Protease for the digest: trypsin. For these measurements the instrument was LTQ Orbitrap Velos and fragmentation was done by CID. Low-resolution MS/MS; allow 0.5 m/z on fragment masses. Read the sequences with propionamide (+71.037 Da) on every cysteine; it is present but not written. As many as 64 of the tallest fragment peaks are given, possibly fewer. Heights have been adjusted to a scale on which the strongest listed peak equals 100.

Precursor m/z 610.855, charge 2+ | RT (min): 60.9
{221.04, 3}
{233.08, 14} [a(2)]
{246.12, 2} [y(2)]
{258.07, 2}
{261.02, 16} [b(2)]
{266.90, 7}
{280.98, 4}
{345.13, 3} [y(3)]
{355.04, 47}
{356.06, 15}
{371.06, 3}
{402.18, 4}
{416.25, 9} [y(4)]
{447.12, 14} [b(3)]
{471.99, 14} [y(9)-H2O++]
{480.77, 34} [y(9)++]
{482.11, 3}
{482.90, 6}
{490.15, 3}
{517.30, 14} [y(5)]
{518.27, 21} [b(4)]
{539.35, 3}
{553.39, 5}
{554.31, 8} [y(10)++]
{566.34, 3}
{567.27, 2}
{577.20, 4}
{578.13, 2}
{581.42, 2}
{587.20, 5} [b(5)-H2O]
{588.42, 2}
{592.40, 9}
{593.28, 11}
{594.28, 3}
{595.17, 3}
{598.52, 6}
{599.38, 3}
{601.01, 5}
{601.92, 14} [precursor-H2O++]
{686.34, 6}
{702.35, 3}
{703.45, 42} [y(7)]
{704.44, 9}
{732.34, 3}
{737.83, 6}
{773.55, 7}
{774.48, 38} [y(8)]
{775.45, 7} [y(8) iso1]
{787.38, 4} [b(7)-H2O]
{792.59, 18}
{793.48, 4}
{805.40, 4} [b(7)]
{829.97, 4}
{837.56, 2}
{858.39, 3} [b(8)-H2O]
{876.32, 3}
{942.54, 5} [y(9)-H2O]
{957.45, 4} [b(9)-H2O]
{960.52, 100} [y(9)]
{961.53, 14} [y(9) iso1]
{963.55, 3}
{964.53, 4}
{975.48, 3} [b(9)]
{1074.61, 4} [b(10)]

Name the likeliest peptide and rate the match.
1. LFWASVTAVVK, probability 0.99

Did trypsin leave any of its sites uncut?
There are none.

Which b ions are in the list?
b2, b3, b4, b7, b9 and b10.

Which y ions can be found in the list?
y2, y3, y4, y5, y7, y8, y9 and y10.

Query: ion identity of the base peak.
mz=960.52; ion=y(9); description=the last 9 residues (WASVTAVVK), charge 1+